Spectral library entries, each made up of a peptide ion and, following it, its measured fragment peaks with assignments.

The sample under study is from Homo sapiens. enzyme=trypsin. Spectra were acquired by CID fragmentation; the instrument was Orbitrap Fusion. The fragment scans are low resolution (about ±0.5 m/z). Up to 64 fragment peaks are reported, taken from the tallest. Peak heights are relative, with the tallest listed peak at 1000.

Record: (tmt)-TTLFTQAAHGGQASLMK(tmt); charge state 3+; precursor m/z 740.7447
230.19, 158
280.76, 105
376.33, 297 <y1>
479.20, 107
496.63, 252
507.30, 426 <y2>
536.16, 210
537.11, 137
545.63, 171
570.50, 248 <y9-H2O++>
579.37, 603 <y9++>
586.83, 136
601.11, 607 <b9++>
614.84, 175 <y10++>
620.40, 265 <y3>
629.51, 406 <b10++>
658.07, 199 <b11++>
666.74, 123
673.30, 134
692.38, 194 <b4>
698.89, 156
707.59, 981 <y4>
708.57, 215 <y4 iso1>
710.40, 220
714.31, 135 <y12++>
720.31, 218
722.08, 537 <b12++>
722.92, 199
729.29, 156
731.61, 210
732.47, 250
734.75, 389 <prec-H2O+++>
735.55, 148
749.43, 107
757.50, 459 <b13++>
778.41, 460 <y5>
779.56, 168 <y5 iso1>
791.82, 314
792.42, 130
793.34, 232 <b5>
801.41, 115 <b14++>
848.59, 439 <b15-H2O++>
857.87, 191
906.65, 156 <y6>
914.71, 163
921.55, 119 <b6>
922.80, 107
923.53, 153
946.03, 105
963.52, 257 <y7>
964.52, 124 <y7 iso1>
992.51, 138 <b7>
993.60, 215
996.41, 143
1020.58, 1000 <y8>
1021.56, 407 <y8 iso1>
1023.75, 181
1032.11, 124
1033.21, 636
1063.59, 648 <b8>
1064.65, 290 <b8 iso1>
1067.47, 180
1157.69, 128 <y9>
1229.61, 104
P(correct): 99%

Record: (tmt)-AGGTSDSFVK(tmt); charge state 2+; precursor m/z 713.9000
230.08, 387
273.18, 105 <a1>
301.14, 158 <b1>
376.27, 710 <y1>
377.27, 177 <y1 iso1>
415.26, 170 <b3>
475.25, 212 <y2>
484.82, 157
516.43, 134 <b4>
517.14, 110
530.40, 126
563.01, 363
571.51, 149
573.11, 126
588.85, 115
600.33, 158
603.21, 126 <b5>
606.77, 141
616.38, 108
622.34, 230 <y3>
623.53, 106 <y3 iso1>
635.47, 166
643.46, 119
647.38, 338
648.87, 589
649.66, 417
661.17, 125
678.43, 284
682.17, 655
682.91, 252
687.40, 145
688.33, 279
691.54, 282
692.62, 442
693.86, 221
698.92, 119
699.72, 126
701.50, 261
702.22, 135
702.94, 103
703.76, 114
705.35, 1000 <prec-H2O++>
709.44, 668 <y4>
719.43, 165
779.85, 143
859.72, 172
868.46, 417
912.64, 114
952.49, 268 <b8>
967.50, 111
991.91, 236
992.64, 234
993.45, 103
1051.50, 200 <b9>
1052.53, 187
1070.58, 108
1126.58, 154 <y9>
1198.62, 114
1268.73, 184
1269.66, 479
1270.67, 396
1271.75, 357
1272.61, 223
1273.56, 105
P(correct): 99%

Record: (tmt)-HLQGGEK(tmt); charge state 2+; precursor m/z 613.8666
230.15, 618
339.24, 293 <a1>
366.47, 75
367.25, 772 <b1>
368.24, 80 <b1 iso1>
376.31, 382 <y1>
452.30, 97 <a2>
480.30, 536 <b2>
481.35, 93 <b2 iso1>
489.28, 63
491.39, 68
505.30, 72 <y2>
535.27, 230
536.13, 163
560.25, 175
562.32, 141 <y3>
569.54, 86
573.44, 90
575.71, 91
578.18, 79
581.62, 314
582.64, 210
583.88, 109
584.90, 69
590.06, 62
591.44, 245 <b3-NH3>
592.57, 191
593.38, 193
595.39, 316
596.36, 402
597.26, 97
598.28, 105
600.34, 76
601.43, 134
602.09, 150
602.99, 101
604.63, 621 <prec-H2O++>
605.27, 512
605.99, 211
608.30, 276 <b3>
619.42, 281 <y4>
620.30, 86 <y4 iso1>
665.34, 103 <b4>
727.92, 62
729.42, 95 <y5-H2O>
730.40, 246 <y5-NH3>
731.39, 106 <y5-NH3 iso1>
747.43, 532 <y5>
748.29, 129 <y5 iso1>
851.47, 257 <b6>
852.58, 109 <b6 iso1>
860.55, 1000 <y6>
861.53, 413 <y6 iso1>
869.42, 84
952.48, 90
997.55, 247
998.57, 144
1051.62, 75
1052.74, 76
1068.55, 331
1069.62, 509
1070.64, 309
1071.64, 505
1072.65, 280
P(correct): 99%

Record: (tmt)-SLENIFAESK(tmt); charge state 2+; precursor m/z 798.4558
317.18, 152 <b1>
376.33, 271 <y1>
377.22, 158
430.25, 110 <b2>
463.39, 635 <y2>
559.32, 496 <b3>
592.45, 165 <y3>
638.25, 138
647.37, 117
656.10, 112
663.43, 331 <y4>
673.42, 406 <b4>
719.62, 125
742.61, 164
747.84, 529
750.30, 109
758.43, 367
759.52, 180
766.28, 294
767.10, 269
768.04, 182
769.31, 380
771.34, 115
775.87, 111
777.56, 113
780.51, 229
781.52, 105
784.21, 128
785.30, 110
786.43, 694 <b5>
787.39, 143 <b5 iso1>
788.57, 117
789.60, 1000 <prec-H2O++>
792.38, 109
810.48, 629 <y5>
811.50, 149 <y5 iso1>
818.31, 163
828.25, 133
837.82, 110
857.25, 110
860.69, 154
872.70, 110
873.55, 161
887.36, 120
899.38, 151
901.05, 116
908.18, 110
922.47, 171
923.56, 206 <y6>
933.54, 329 <b6>
939.77, 195
964.69, 177
1004.54, 162 <b7>
1022.52, 143
1037.58, 405 <y7>
1073.02, 132
1119.61, 157
1133.64, 456 <b8>
1134.69, 162 <b8 iso1>
1166.56, 153 <y8>
1437.85, 271
1438.80, 427
1439.75, 159
1440.73, 193
P(correct): 99%